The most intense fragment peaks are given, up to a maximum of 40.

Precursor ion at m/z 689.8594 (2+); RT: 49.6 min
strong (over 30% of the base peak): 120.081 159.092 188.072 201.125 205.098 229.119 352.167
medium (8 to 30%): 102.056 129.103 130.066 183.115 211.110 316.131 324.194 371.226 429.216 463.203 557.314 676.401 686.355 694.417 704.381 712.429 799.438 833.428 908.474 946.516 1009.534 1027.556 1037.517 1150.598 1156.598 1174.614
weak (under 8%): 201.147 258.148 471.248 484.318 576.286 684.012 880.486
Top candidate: EVIEKIWEFW, probability 99%
PTMs: none; Molecular formula: C69H95N13O17; Calculated monoisotopic mass: 1377.6969 Da; Error: +5.3 ppm; Explained intensity: 70%; Observed mass: 1377.704 Da; Residues whose order the peaks leave open: E1-V2, K5-I6, W7-E8
Fragment assignments: 102.06 a1, 120.08 imm. F, 159.09 imm. W, 201.13 a2, 205.10 y1, 211.11 b2-H2O, 229.12 b2, 258.15 int. EK, 316.13 int. WE, 324.19 b3-H2O, 352.17 y2, 429.22 int. IWE, 463.20 y3-H2O, 471.25 b4, 484.32 int. IEKI, 557.31 int. EKIW, 576.29 int. IWEF, 694.42 b6-H2O, 712.43 b6, 908.47 y6, 1009.53 b8-H2O, 1027.56 b8, 1037.52 y7, 1150.60 y8, 1174.61 b9

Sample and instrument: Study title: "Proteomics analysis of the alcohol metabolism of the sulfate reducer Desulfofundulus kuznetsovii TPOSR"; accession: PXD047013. The biological source of the sample is Desulfofundulus sp. TPOSR. Sample conditions: strain: TPOSR (DSM 110707); genome: GCF_011393055.1; material: cells; treatment: methanol (20 mM) as electron donor; time: mid-exponential phase. Digestion was done with trypsin. Measured on Orbitrap Exploris 480 (HCD).